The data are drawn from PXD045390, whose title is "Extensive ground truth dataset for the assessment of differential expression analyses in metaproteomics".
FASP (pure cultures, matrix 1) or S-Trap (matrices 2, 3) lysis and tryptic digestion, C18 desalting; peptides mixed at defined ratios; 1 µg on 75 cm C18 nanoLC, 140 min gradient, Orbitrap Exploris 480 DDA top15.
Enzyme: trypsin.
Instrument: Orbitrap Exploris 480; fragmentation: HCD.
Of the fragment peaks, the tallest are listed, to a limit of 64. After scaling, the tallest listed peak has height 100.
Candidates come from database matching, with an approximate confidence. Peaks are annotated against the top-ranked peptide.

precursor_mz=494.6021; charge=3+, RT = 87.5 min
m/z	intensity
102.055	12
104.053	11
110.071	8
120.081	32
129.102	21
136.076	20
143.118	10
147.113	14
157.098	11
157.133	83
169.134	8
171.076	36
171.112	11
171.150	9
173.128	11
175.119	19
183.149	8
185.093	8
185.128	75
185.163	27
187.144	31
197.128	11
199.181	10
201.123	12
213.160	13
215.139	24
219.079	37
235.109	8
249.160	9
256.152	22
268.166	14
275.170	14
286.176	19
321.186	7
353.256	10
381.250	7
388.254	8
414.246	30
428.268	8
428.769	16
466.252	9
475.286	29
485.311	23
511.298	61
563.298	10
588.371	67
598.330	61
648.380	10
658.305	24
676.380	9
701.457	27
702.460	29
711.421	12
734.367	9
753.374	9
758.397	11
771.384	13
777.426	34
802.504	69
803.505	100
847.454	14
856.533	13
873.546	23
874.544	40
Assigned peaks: 102.055 = E immonium | 129.102 = a2 | 157.098 = b2 | 175.119 = y1 | 256.152 = y5²⁺ | 414.246 = y4 | 511.298 = y5 | 598.330 = y6 | 658.305 = b7 | 711.421 = y7 | 753.374 = b8-H2O | 771.384 = b8
Top hit: VGGETVDLLSPPAAR (prob. 99%)
Calculated monoisotopic mass: 1480.7886 Da
Error: -2.8 ppm
Bond coverage: 7 of 14
Order not shown by the fragments: V1-G2, G3-D7, P12-A14
Further peaks fit a co-eluting peptide: LATLLSLGAK (2+, m/z 493.82): 147.113 = y1 | 185.128 = b2 | 275.170 = y3 | 286.176 = b3 | 388.254 = y4 | 475.286 = y5 | 588.371 = y6 | 701.457 = y7 | 802.504 = y8 | 873.546 = y9